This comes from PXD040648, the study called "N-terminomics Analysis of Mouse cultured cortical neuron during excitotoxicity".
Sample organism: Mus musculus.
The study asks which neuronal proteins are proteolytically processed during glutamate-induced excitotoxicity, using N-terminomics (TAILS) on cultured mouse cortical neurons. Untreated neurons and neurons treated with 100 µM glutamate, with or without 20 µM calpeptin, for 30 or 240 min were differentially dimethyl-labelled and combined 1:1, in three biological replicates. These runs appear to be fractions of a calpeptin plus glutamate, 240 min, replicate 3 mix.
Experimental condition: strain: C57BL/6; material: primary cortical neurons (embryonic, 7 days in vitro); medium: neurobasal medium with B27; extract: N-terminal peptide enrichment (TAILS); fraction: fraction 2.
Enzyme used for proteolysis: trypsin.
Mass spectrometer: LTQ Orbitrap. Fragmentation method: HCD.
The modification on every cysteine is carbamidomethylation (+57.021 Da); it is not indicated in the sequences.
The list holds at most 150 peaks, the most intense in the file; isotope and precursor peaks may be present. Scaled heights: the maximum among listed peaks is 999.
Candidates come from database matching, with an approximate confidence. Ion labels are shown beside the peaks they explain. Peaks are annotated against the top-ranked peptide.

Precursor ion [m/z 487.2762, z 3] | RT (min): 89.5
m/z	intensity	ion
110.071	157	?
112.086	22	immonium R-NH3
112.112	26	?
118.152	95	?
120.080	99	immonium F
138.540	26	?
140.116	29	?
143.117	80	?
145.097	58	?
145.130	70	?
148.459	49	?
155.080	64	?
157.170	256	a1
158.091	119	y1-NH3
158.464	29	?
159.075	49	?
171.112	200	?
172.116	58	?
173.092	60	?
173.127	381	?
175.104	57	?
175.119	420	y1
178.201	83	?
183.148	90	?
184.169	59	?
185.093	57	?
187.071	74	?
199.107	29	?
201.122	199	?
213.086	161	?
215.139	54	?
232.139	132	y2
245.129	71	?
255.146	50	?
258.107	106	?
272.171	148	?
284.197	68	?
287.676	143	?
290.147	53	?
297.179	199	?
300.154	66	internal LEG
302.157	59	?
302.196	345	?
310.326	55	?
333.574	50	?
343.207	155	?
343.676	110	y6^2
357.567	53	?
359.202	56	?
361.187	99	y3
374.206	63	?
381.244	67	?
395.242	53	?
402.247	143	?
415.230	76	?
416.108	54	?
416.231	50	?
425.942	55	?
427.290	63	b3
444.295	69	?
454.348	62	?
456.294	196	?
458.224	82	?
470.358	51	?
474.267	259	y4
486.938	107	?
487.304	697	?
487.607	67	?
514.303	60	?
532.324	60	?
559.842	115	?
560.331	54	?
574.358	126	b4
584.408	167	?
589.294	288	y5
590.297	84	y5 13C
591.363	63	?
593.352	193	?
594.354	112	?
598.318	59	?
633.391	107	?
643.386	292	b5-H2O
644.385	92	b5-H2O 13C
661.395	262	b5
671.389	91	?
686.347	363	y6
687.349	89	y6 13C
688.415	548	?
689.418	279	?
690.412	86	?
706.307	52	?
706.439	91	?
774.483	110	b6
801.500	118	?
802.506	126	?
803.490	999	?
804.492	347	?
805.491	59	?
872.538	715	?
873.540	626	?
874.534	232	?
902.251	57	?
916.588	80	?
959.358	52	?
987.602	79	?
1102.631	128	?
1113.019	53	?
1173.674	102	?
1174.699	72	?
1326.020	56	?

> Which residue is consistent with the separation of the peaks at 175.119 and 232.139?
A gap of 57.020 fits glycine (G), residue mass 57.021.

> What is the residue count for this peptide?
The peptide is 12 residues long.

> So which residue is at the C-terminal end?
It is arginine (R).

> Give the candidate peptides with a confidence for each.
(+28.03)-K(+28.03)IEFSLPDLEGR (90%)

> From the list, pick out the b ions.
b3, b4, b5 and b6.

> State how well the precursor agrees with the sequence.
Compared with the calculated m/z (487.2767), the error amounts to -1.0 ppm.

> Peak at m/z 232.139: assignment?
For m/z 232.139, the assignment is y2: the last 2 residues (GR), charge 1+.